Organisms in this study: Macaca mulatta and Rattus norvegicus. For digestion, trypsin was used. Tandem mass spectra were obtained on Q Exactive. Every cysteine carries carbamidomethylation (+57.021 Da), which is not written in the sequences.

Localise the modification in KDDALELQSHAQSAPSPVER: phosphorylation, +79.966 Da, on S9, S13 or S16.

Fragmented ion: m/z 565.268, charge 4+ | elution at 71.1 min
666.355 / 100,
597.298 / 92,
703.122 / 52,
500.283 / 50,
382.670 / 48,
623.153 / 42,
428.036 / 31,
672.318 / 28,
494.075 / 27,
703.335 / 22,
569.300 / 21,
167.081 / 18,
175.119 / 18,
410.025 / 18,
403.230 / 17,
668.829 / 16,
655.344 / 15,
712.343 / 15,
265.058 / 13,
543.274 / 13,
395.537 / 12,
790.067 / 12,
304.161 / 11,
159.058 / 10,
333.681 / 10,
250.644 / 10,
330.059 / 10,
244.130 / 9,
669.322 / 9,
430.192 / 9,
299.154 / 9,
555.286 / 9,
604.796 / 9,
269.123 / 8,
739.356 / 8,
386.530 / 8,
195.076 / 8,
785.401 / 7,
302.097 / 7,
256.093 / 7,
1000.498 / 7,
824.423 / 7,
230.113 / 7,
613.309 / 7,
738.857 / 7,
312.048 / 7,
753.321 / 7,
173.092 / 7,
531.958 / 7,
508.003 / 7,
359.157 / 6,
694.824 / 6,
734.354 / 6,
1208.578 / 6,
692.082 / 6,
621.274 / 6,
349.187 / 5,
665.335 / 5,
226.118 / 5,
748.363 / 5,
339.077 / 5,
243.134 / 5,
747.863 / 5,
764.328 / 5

Site: S16. Peptide: KDDALELQSHAQSAPS[Phospho]PVER. S16 accounts for y_6^2 at 382.670, b_13^2 at 712.343 and b_14^2 at 747.863, which S13 cannot do. Judged by y_6^2 at 382.670, b_12^2 at 668.829 and b_13^2 at 712.343, the fit is to S16 and not to S9.

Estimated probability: 0.99
Ions assigned: 175.119 is y_1; 226.118 is b_2-H2O; 243.134 is internal LE; 244.130 is b_2; 250.644 is y_4^2; 265.058 is internal PS[Phospho]; 302.097 is internal DDA; 304.161 is y_2; 333.681 is y_6-H3PO4^2; 359.157 is b_3; 382.670 is y_6^2; 403.230 is y_3; 430.192 is b_4; 500.283 is y_4; 543.274 is b_5; 569.300 is y_5-H3PO4; 604.796 is b_11^2; 621.274 is y_11-NH3^2; 666.355 is y_6-H3PO4; 668.829 is b_12^2; 672.318 is b_6; 703.335 is b_13-H2O^2; 712.343 is b_13^2; 738.857 is b_14-H2O^2; 739.356 is b_14-NH3^2; 747.863 is b_14^2; 748.363 is b_14^2 13C; 764.328 is y_6; 785.401 is b_7; 824.423 is y_8-H3PO4; 1000.498 is b_9; 1208.578 is b_11